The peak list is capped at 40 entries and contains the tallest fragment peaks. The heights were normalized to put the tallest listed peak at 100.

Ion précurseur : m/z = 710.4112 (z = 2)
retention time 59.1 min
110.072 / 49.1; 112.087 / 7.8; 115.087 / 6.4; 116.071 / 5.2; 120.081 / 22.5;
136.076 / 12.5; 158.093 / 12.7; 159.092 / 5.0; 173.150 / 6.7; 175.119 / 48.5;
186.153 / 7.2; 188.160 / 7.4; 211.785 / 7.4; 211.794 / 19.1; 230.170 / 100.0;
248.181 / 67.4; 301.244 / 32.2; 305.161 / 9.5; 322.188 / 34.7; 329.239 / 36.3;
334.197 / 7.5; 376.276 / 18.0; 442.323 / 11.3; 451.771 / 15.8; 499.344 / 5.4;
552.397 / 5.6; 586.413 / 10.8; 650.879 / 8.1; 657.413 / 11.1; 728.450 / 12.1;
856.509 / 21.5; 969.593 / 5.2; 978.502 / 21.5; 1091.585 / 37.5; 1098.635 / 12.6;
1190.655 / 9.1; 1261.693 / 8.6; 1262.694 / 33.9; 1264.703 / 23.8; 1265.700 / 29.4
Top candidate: [TMT6plex]-VLGGTAQLEFR
Match probability: 99%
Bond coverage: 9 of 10 | Order taken from the database: G4-T5
Marked peaks: 112.09 -> R-17 immonium | 120.08 -> F immonium | 158.09 -> y1-17 | 175.12 -> y1 | 230.17 -> tag ion | 301.24 -> a1 | 305.16 -> y2-17 | 322.19 -> y2 | 329.24 -> b1 | 442.32 -> b2 | 499.34 -> b3 | 657.41 -> b5 | 728.45 -> b6 | 856.51 -> b7 | 969.59 -> b8 | 978.50 -> y9 | 1091.59 -> y10 | 1098.64 -> b9

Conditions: The biological material was derived from Synechococcus elongatus PCC 7942 = FACHB-805. The study installs and optimizes an orthogonal degron system for inducible, controlled protein degradation in the cyanobacterium Synechococcus elongatus PCC 7942. Proteome-wide effects were assessed by TMT-labelled quantitative proteomics comparing uninduced cultures with cultures induced for 2 h and 4 h, three replicates each, all multiplexed in one run. The sample: strain: PCC 7942; method: TMT labelling, nanoLC-MS/MS Q Exactive HF-X, HCD DDA; mixed conditions: uninduced, 2 h induced, 4 h induced degron system (3 replicates each). The protein sample was treated with trypsin for digestion.